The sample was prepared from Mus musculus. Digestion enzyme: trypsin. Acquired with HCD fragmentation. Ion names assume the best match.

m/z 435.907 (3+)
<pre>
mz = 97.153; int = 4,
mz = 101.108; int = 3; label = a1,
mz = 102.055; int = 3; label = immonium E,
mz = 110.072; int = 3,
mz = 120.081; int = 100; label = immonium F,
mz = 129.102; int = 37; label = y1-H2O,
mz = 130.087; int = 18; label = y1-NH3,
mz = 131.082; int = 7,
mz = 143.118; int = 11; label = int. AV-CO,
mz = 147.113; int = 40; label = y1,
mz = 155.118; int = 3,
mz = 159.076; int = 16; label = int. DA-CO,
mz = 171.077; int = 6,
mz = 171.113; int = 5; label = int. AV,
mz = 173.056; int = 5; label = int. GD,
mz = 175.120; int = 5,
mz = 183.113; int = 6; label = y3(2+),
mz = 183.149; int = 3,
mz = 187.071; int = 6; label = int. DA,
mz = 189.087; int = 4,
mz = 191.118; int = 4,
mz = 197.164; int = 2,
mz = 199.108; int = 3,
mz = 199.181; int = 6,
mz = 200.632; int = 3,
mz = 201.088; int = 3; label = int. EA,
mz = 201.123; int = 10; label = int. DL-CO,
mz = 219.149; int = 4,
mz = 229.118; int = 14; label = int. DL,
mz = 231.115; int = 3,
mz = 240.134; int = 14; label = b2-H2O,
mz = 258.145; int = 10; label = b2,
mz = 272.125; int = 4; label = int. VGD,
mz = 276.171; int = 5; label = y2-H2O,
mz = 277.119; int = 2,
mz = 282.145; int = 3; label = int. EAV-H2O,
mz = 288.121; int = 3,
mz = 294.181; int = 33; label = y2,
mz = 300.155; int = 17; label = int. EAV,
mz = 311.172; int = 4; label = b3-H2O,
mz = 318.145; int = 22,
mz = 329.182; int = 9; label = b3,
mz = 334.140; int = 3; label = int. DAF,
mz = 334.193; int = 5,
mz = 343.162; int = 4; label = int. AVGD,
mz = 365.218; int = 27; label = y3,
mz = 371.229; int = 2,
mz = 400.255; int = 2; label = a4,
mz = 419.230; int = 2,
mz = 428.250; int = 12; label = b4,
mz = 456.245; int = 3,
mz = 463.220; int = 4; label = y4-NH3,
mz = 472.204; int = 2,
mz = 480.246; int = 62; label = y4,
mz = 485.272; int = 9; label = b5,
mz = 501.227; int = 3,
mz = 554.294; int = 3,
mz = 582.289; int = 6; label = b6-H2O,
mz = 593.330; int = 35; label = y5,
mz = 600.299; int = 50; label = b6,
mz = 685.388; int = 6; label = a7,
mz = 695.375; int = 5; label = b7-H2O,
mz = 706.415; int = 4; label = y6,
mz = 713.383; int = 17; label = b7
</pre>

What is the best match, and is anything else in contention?
KEAVGDLLDAFK - 0.99

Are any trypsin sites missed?
Number missed: 1, directly after K1.

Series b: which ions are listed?
b2, b3, b4, b5, b6 and b7.